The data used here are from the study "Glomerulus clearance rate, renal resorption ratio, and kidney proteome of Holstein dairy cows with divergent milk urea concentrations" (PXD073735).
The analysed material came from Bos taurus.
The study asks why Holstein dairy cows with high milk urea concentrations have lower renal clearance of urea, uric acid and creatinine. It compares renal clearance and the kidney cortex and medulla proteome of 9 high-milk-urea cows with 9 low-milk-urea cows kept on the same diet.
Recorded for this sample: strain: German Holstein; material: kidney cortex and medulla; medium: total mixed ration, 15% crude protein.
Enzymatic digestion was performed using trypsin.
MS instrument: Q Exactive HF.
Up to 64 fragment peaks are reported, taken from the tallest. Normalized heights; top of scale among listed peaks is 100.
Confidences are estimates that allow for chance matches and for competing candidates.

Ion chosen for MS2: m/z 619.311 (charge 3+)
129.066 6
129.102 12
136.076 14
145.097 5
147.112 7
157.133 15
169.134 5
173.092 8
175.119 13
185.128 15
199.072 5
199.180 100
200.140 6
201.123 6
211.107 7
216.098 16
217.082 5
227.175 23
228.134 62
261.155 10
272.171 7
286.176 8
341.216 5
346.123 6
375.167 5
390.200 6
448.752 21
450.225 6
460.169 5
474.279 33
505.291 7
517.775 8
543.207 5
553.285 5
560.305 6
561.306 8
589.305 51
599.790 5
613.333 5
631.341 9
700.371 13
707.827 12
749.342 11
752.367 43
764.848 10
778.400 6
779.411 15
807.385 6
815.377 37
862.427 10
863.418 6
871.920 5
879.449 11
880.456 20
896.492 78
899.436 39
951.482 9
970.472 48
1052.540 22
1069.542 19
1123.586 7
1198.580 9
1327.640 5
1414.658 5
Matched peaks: {"y1": 175.12, "y4": 474.28, "y5": 589.31, "y6": 752.37, "y7": 899.44, "y7^2": 450.23, "y8": 970.47, "y9": 1069.54, "y10": 1198.58, "y10^2": 599.79, "y12": 1414.66, "y12^2": 707.83, "y13^2": 764.85, "y14^2": 815.38, "y15^2": 871.92, "b2": 227.18, "a2": 199.18, "internal SE-18": 199.07, "internal TN": 216.10, "internal SE": 217.08, "internal SEE": 346.12, "internal NSEE": 460.17, "imm Y": 136.08}
Interpretation: LITNSEEVAFYN[Deamidated]GNKR (0.99)
Formula: C81H126N22O28; Bond coverage: 12 of 15; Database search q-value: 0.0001; Protein's organism: Bos taurus; Measured neutral mass: 1854.911 Da; Order not fixed by the main ion series: S5-E6, G13-K15